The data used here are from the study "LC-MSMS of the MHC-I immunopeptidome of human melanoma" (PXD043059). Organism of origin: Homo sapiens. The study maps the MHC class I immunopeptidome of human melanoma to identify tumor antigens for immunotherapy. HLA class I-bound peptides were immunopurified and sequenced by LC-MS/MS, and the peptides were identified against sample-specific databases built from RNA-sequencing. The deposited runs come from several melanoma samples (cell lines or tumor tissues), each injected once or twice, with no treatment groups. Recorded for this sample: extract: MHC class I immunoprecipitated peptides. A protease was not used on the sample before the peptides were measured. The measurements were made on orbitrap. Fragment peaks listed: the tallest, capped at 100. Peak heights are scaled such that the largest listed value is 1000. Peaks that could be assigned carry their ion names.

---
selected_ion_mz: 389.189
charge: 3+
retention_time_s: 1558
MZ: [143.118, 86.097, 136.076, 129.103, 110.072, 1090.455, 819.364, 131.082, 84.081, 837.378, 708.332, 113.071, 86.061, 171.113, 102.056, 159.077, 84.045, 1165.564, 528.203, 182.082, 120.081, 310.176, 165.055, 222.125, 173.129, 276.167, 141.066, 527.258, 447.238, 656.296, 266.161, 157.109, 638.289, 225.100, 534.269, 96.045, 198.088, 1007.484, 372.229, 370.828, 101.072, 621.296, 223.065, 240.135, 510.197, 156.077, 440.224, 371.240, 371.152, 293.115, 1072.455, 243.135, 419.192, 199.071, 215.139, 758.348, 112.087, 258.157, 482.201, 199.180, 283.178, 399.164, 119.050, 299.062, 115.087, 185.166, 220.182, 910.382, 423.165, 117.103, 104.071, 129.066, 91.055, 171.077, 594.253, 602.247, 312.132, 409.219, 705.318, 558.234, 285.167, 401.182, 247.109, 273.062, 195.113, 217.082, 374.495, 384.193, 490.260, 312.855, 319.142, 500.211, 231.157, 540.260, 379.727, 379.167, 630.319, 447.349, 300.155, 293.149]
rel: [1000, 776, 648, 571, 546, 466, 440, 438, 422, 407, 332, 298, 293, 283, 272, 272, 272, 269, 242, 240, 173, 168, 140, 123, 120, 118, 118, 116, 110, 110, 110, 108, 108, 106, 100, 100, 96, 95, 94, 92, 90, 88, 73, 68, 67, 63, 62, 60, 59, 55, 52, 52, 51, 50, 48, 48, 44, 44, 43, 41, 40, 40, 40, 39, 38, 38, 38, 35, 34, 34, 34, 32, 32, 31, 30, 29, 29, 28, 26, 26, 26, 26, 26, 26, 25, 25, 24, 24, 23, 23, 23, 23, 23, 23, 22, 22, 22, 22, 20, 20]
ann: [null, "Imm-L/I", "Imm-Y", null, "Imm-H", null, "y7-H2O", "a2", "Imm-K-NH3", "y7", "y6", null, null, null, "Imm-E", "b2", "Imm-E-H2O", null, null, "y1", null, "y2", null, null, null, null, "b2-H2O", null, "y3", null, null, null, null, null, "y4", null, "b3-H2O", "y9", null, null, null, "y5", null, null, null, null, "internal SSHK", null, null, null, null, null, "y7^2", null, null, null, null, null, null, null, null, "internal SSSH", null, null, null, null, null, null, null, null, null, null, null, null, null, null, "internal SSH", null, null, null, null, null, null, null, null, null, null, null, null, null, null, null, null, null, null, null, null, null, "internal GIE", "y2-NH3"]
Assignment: GTGIESSSHKY
Estimated confidence: 0.99
Formula: C49H76N14O19 | Share of listed intensity explained: 46% | Protein match: Delta(24)-sterol reductase (DHCR24, Q15392) | Residues: 170-180 | Taxon: Homo sapiens | Observed mass: 1164.545 Da